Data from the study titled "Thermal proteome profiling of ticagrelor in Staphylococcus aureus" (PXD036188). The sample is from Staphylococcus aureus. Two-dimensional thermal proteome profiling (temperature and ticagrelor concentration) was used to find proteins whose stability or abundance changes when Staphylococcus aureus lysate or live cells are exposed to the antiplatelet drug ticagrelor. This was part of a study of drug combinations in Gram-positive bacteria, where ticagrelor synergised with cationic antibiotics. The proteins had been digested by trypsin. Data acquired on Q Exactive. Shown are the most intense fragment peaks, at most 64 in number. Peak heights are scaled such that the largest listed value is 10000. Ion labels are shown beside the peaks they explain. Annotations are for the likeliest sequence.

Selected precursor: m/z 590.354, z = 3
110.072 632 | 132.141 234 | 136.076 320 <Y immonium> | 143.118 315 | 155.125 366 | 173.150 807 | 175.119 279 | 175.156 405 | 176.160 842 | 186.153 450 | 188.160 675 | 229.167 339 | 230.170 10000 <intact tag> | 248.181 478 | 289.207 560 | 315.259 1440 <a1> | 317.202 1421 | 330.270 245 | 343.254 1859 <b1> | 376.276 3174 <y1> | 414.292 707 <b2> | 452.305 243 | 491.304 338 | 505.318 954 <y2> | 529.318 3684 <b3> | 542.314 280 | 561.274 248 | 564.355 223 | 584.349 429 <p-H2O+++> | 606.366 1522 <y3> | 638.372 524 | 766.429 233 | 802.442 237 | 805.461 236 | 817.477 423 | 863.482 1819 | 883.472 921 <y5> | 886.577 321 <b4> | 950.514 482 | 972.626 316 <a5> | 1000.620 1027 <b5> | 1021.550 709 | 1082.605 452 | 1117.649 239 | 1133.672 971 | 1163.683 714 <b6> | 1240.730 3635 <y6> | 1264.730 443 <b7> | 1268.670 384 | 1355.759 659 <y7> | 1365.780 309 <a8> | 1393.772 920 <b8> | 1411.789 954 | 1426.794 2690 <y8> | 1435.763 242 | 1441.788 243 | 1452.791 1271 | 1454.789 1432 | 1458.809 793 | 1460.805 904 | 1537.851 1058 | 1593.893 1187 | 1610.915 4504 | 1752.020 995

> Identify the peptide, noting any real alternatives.
(+229.16)-IADK(+229.16)NYTEK(+229.16) [0.99]